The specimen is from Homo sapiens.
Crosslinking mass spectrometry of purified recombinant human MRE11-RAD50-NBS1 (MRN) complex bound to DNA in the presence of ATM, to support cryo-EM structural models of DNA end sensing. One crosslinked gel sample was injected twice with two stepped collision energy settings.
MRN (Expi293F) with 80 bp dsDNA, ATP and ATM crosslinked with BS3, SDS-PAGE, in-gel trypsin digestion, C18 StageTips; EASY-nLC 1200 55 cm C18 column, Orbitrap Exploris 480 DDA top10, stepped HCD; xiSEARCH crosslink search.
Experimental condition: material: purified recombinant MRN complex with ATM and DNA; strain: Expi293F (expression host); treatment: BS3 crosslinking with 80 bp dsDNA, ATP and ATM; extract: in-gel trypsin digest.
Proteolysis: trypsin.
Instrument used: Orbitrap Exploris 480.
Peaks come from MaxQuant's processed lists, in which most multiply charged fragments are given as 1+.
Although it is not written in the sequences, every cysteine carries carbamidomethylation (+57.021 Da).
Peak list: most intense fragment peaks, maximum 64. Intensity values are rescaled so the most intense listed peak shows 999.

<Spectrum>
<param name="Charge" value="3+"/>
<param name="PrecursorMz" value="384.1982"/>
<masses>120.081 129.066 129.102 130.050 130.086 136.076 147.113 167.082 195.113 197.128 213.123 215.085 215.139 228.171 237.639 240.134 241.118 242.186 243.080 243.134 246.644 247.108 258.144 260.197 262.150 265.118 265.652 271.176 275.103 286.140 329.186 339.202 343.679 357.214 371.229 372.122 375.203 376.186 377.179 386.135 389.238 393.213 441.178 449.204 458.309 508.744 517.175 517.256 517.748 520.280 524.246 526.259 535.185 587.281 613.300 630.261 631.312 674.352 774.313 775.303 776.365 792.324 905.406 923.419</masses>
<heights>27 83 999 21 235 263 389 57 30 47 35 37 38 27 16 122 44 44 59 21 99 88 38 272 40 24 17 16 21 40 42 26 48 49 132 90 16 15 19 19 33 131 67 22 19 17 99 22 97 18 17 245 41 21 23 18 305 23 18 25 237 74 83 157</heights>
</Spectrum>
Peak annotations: 129.10 = y1-H2O, 130.09 = y1-NH3, 136.08 = imm Y, 147.11 = y1, 215.09 = internal-Q[-17.0265]M-CO, 215.14 = internal-EL-CO, 228.17 = b2, 240.13 = internal-KE-H2O, 242.19 = y2-H2O, 243.08 = internal-Q[-17.0265]M, 243.13 = internal-EL, 247.11 = internal-YQ[-17.0265]-CO, 258.14 = internal-KE, 260.20 = y2, 275.10 = internal-YQ[-17.0265], 339.20 = b3-H2O, 357.21 = b3, 371.23 = y3-H2O, 372.12 = internal-Q[-17.0265]ME, 389.24 = y3, 517.26 = y8-H2O++, 517.75 = y8-NH3++, 520.28 = b4, 526.26 = y8++, 535.19 = internal-EYQ[-17.0265]M, 613.30 = b5-H2O, 631.31 = b5, 776.37 = y6-H2O, 905.41 = y7-H2O, 923.42 = y7
Best candidate: VKEYQ[-17.0265]MELK, moderate, 75%; alternatively none of these, very low, 25%
Neutral mass: 1149.573 Da